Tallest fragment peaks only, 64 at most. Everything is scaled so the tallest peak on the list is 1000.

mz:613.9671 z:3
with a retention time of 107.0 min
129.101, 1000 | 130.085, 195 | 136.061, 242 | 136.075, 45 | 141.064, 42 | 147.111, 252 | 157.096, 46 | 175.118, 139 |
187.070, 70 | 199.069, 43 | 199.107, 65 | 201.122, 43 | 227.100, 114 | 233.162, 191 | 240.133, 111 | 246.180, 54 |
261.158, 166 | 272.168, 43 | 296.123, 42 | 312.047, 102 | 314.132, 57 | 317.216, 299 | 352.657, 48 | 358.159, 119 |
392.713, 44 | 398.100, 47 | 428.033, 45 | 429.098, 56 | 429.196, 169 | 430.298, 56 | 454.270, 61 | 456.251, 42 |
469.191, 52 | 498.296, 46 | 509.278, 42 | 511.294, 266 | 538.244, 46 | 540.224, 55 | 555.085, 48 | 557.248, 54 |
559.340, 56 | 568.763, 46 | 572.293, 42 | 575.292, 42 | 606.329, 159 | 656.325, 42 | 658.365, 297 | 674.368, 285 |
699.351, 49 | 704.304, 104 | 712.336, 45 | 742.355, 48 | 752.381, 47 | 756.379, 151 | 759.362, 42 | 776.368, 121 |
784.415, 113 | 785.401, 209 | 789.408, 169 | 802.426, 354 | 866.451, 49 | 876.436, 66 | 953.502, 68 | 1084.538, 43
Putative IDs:
1. KIQQLS(ph)EGSMFGHGLK - 90%
2. KIQQLSEGS(ph)MFGHGLK - 10%
Modified residues: phosphorylation on S6
Molecular formula: C77H127N22O26PS
Share of listed intensity explained: 38%
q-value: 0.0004
Marked peaks (best match):
m/z 147.111: y1+
m/z 317.216: y3+
m/z 454.270: y4+
m/z 511.294: y5+
m/z 658.365: y6+
m/z 789.408: y7+
m/z 876.436: y8+
m/z 498.296: b4+
m/z 129.101: y1-H2O+
m/z 130.085: y1-NH3+
m/z 866.451: b8-H3PO4+
m/z 953.502: b9-H3PO4+
m/z 1084.538: b10-H3PO4+

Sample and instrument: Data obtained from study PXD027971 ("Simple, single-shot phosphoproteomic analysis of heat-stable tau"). Species in the dataset: Macaca mulatta and Rattus norvegicus. Recorded for this sample: material: dorsolateral prefrontal cortex; time: 25.3 years of age; age group: aged; extract: heat-stable fraction, TiO2 phosphopeptide enrichment. The peptides come from proteins digested with trypsin. Acquired on Q Exactive.